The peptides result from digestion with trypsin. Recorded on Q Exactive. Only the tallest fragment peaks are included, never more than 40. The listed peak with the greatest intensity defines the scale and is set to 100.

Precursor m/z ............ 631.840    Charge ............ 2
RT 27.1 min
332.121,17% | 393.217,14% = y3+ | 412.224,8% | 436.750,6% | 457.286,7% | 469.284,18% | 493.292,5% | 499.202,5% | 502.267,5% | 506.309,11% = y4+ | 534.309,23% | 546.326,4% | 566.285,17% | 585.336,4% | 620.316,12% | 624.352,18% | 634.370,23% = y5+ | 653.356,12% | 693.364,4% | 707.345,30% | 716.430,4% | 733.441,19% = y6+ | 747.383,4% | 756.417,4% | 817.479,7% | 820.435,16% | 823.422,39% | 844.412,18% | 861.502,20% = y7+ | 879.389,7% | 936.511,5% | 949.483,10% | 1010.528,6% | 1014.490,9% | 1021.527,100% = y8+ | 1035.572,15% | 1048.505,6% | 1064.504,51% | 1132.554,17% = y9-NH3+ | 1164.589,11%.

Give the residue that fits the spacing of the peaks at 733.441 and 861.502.
Peak-to-peak difference 128.061; matches glutamine (Q), residue mass 128.059.

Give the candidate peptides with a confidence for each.
IQC(cam)QVQIAFR, very strong, 99%

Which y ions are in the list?
y3, y4, y5, y6, y7 and y8.

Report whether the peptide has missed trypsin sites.
Zero.